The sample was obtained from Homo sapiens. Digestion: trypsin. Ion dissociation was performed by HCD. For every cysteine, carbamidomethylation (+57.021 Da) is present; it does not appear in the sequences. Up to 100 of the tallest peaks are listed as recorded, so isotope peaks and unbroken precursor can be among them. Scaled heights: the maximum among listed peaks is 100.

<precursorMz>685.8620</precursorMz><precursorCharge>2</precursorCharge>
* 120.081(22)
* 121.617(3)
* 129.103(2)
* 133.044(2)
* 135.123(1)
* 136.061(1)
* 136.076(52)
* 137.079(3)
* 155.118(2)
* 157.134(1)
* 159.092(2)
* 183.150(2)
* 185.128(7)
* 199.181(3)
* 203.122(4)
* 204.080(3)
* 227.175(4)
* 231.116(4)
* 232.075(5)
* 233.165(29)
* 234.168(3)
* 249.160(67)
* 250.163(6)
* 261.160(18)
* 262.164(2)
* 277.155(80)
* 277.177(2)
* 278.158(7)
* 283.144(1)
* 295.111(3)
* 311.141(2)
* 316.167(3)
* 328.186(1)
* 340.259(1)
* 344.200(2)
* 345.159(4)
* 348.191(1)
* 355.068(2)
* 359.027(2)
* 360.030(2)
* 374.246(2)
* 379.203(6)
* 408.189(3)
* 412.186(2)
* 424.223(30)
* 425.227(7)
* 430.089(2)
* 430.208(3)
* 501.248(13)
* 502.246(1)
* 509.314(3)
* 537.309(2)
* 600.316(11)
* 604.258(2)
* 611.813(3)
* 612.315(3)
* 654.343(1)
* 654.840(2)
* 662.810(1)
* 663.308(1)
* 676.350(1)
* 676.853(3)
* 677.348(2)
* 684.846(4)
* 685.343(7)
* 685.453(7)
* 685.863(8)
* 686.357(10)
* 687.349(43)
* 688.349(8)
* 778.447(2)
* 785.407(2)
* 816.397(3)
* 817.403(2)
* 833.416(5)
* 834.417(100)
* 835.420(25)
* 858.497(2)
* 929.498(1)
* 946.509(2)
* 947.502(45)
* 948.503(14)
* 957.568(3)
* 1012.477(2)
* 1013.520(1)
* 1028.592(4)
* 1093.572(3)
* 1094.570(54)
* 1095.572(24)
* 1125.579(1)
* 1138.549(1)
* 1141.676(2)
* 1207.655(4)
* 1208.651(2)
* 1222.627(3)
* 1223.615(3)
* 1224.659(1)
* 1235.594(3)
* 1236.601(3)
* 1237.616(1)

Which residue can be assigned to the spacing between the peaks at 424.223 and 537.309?
Difference 113.086, in line with leucine or isoleucine (L/I) (residue mass 113.084).

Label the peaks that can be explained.
  185.128 y1+ +R[Label:13C(6)15N(4)]
  316.167 y2+ +M
  430.208 y3+ +N
  501.248 y4+ +A
  600.316 y5+ +V
  834.417 y7+ +FS
  947.502 y8+ +I
  1094.570 y9+ +F
  1207.655 y10+ +L
  277.155 b2+ +YL
  424.223 b3+ +F
  537.309 b4+ +I
  929.498 y8-H2O+
  249.160 a2+
  509.314 a4+
  676.853 prec-H2O++
  685.863 prec++
  233.165 int(LF-CO)
  261.160 int(LF)
  348.191 int(IFS)
  374.246 int(LFI)
  120.081 F immonium
  136.076 Y immonium
  137.079 Y immonium 13C
  234.168 int(LF-CO) 13C
  250.163 a2+ 13C
  262.164 int(LF) 13C
  278.158 b2+ 13C
  425.227 b3+ 13C
  502.246 y4+ 13C
  677.348 prec-H2O++ 13C
  686.357 prec++ 13C
  835.420 y7+ 13C
  948.503 y8+ 13C
  1095.572 y9+ 13C
  1208.651 y10+ 13C

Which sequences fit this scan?
YLFIFSVANMR[Label:13C(6)15N(4)] - almost certain, 99%

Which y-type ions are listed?
y1, y2, y3, y4, y5, y7, y8, y9 and y10.